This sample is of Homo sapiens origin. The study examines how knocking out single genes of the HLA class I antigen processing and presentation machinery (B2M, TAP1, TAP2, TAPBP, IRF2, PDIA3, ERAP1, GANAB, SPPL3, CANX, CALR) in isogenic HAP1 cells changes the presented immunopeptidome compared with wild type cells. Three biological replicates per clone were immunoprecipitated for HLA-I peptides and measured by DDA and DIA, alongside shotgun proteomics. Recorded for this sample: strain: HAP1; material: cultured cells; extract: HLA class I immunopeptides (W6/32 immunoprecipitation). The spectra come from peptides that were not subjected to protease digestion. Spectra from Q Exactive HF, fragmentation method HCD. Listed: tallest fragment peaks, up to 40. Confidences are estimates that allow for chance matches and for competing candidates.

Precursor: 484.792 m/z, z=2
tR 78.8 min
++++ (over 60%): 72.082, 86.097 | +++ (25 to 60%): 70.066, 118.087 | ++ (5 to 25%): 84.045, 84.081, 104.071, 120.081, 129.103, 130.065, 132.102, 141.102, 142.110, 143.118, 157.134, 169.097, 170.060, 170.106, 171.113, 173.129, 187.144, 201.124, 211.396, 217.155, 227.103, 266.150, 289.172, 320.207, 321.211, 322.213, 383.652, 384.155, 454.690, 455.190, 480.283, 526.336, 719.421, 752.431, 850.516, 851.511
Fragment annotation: 118.09: y1 | 217.16: y2 | 526.34: b5 | 752.43: b7 | 143.12: int IG-CO | 171.11: int IG | 227.10: int PE | 70.07: Imm-P | 72.08: Imm-V | 84.05: Imm-E-H2O | 84.08: Imm-K-NH3 | 86.10: Imm-L/I
Plausible peptides: {"KINIGPEVV": "very likely, 90%"}
Mods: none; Cleavages seen: 3 of 8; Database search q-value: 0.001; From protein: Shieldin complex subunit 2 (SHLD2, Q86V20); Residues: 186-194; Observed mass: 967.569 Da; Order taken from the database: K1-G5, P6-E7